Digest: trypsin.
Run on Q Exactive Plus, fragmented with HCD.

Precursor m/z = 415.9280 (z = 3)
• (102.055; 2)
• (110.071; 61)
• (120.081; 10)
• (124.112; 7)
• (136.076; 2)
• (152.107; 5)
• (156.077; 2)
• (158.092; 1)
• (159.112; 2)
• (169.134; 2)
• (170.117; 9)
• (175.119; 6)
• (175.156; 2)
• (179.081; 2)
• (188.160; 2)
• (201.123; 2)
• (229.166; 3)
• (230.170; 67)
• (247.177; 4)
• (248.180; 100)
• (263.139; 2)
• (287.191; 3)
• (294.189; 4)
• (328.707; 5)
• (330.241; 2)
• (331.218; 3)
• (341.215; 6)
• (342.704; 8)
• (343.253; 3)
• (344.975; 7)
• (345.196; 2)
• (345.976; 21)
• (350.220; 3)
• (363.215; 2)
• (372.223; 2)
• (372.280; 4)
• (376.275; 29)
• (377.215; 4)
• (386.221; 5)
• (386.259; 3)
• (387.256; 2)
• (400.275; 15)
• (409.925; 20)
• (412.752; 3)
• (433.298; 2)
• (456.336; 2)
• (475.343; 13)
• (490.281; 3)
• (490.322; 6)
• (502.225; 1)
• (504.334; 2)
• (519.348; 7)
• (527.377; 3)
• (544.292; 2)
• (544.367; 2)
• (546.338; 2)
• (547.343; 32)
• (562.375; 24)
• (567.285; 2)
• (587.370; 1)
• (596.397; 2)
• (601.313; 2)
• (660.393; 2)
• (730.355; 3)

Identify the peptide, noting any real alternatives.
1. (tmt)-GLFHSVK(tmt) (prob. 99%)

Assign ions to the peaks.
imm(H) = 110.071; imm(F) = 120.081; intact tag = 230.170; b(1) = 287.191; y(4)-H2O++ = 341.215; b(4)++ = 342.704; y(4)++ = 350.220; a(2) = 372.280; y(1) = 376.275; b(5)-H2O++ = 377.215; b(5)++ = 386.221; b(2) = 400.275; p-H2O+++ = 409.925; y(2) = 475.343; a(3) = 519.348; y(3)-H2O = 544.367; b(3) = 547.343; y(3) = 562.375

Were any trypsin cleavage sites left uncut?
No, none.